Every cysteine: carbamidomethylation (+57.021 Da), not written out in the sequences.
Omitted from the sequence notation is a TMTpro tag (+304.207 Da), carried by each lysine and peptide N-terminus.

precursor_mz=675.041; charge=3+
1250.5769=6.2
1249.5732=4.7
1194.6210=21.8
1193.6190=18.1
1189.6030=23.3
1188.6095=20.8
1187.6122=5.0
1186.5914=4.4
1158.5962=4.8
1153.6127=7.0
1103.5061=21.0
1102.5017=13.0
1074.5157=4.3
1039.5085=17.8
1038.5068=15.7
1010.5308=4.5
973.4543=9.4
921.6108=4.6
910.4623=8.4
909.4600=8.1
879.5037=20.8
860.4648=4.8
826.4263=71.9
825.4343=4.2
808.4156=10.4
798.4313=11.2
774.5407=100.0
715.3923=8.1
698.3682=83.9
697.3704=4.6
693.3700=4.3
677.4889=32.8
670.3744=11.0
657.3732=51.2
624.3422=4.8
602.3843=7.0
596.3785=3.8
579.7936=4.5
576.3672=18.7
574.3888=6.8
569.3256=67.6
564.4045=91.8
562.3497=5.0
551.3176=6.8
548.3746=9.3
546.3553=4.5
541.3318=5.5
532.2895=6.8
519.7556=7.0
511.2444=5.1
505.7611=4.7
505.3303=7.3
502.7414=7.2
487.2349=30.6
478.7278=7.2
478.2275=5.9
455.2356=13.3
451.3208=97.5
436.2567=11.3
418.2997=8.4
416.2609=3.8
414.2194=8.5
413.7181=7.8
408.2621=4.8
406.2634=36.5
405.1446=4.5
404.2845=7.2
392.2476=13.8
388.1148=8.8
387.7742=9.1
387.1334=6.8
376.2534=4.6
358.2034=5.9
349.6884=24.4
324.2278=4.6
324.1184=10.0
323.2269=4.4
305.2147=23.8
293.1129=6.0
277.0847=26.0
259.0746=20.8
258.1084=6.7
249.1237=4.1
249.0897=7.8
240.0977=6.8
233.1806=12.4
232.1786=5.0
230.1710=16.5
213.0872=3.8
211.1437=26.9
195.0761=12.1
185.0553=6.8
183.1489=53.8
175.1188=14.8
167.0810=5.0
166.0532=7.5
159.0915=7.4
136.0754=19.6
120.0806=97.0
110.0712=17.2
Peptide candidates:
  TYEQM[+15.9949]EFPLLK [high]
Elemental formula: C81[13C]14H149N15[15N]4O26S
Matched intensity: 62%
Backbone bonds with an ion: 10 of 10
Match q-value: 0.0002
Protein match: Activity-dependent neuroprotector homeobox protein (ADNP, Q9H2P0)
Taxon: Homo sapiens
Measured neutral mass: 2022.101 Da
Labelled peaks: 120.0806 Imm-F | 136.0754 Imm-Y | 183.1489 internal-PL-CO | 211.1437 internal-PL | 240.0977 internal-EQ-H2O | 249.0897 internal-M[+15.9949]E-CO | 258.1084 internal-EQ | 259.0746 internal-M[+15.9949]E-H2O | 277.0847 internal-M[+15.9949]E | 293.1129 internal-YE | 305.2147 cleaved tag | 324.2278 internal-PLL | 387.1334 internal-EQM[+15.9949]-H2O | 387.7742 y4²⁺ | 405.1446 internal-EQM[+15.9949] | 406.2634 b1 | 451.3208 y1 | 541.3318 a2 | 551.3176 b2-H2O | 564.4045 y2 | 569.3256 b2 | 670.3744 a3 | 677.4889 y3 | 698.3682 b3 | 774.5407 y4 | 798.4313 a4 | 808.4156 b4-H2O | 826.4263 b4 | 909.4600 b5-CH4SO | 910.4623 b5-CH4SO 13C | 921.6108 y5 | 973.4543 b5 | 1038.5068 b6-CH4SO | 1039.5085 b6-CH4SO 13C | 1074.5157 a6 | 1102.5017 b6 | 1249.5732 b7 | 1250.5769 b7 13C

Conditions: organism=Homo sapiens. The sample: material: cells. The digest was prepared with trypsin. Tandem mass spectra were obtained by HCD.